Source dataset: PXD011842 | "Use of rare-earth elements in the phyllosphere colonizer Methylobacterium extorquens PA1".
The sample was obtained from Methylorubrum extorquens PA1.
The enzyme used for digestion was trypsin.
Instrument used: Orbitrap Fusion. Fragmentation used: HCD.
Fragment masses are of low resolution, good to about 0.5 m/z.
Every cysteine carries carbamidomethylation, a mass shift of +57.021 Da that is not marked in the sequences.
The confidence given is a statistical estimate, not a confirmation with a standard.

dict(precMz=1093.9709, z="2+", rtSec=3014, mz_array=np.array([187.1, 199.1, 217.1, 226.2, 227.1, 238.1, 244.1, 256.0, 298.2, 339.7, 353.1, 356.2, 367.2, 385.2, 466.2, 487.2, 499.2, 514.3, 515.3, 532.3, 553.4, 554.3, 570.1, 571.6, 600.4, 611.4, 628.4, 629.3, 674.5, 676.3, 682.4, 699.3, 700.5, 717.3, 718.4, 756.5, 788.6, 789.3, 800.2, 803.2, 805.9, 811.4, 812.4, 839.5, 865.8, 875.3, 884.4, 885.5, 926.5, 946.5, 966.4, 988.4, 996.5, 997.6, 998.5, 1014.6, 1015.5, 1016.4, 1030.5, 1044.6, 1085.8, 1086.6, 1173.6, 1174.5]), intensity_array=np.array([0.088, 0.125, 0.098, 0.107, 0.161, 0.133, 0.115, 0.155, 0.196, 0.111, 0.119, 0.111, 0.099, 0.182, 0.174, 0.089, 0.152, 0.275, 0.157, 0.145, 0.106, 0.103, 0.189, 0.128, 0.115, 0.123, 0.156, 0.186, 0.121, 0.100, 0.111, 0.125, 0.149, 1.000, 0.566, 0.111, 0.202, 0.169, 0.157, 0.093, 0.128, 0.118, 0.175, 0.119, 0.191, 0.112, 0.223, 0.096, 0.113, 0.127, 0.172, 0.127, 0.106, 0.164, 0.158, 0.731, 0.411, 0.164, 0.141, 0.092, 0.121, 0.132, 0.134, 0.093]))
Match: EN[+0.9840]GSAGASQVEAAPEAPASEENA - low, 45%; alternatively ENGSAGASQ[+0.9840]VEAAPEAPASEENA - very low, 10%
The doubt is over which residue is modified.
Fragment assignments under the best match: 217.1 a2, 227.1 b2-H2O, 532.3 y5-NH3, 717.3 y7, 718.4 y7 M+1, 788.6 y8, 884.4 b10-H2O, 997.6 y10-NH3, 1014.6 y10, 1015.5 y10 M+1, 1173.6 b13, 1174.5 b13 M+1